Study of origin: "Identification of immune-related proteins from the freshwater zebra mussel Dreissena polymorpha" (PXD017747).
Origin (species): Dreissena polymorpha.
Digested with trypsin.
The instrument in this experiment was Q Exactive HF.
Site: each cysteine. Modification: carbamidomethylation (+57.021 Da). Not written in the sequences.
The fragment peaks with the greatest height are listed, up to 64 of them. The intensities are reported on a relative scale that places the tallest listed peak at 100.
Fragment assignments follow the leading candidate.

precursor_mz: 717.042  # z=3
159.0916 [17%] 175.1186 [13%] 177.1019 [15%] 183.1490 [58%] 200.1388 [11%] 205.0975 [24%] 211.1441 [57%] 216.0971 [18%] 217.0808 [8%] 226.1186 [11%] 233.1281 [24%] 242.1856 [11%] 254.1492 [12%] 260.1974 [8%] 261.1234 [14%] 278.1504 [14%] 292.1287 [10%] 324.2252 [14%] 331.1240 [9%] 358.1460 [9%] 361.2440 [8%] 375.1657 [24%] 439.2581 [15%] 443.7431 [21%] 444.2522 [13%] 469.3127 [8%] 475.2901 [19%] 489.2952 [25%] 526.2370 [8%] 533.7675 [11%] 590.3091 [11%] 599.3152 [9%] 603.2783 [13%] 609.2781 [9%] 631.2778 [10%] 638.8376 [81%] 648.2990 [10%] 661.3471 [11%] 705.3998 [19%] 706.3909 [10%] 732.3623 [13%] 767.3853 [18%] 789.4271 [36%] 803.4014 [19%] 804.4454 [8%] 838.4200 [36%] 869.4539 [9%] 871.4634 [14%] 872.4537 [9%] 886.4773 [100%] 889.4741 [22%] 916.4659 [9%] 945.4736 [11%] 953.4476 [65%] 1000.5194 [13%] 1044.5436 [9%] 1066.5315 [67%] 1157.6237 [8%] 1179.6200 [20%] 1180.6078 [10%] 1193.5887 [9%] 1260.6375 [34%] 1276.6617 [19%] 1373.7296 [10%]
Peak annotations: {"y2 +LK": 260.1974, "y3 +T": 361.2440, "y4 +N": 475.2901, "y7 +AGW": 789.4271, "y8 +P": 886.4773, "y8^2": 443.7431, "y9 +N": 1000.5194, "y11 +PY": 1260.6375, "y12 +L": 1373.7296, "b2 +FG": 205.0975, "b3 +S": 292.1287, "b6 +ENI": 648.2990, "b8 +KL": 889.4741, "b17^2": 945.4736, "y2-18": 242.1856, "y8-17": 869.4539, "b6-17": 631.2778, "b8-18": 871.4634, "b8-17": 872.4537, "a2": 177.1019, "internal-PAG": 226.1186, "internal-SEN": 331.1240, "internal-PYN": 375.1657, "internal-NIKL": 469.3127, "immonium W": 159.0916}
Top hit: FGSENIKLPYNPAGWNTLK
Match probability: 0.99
PTMs: none
Calculated mass: 2148.1004 Da
Share of listed intensity explained: 37%
Bonds covered: 11 of 18
Organism: Dreissena polymorpha
Measured neutral mass: 2148.104 Da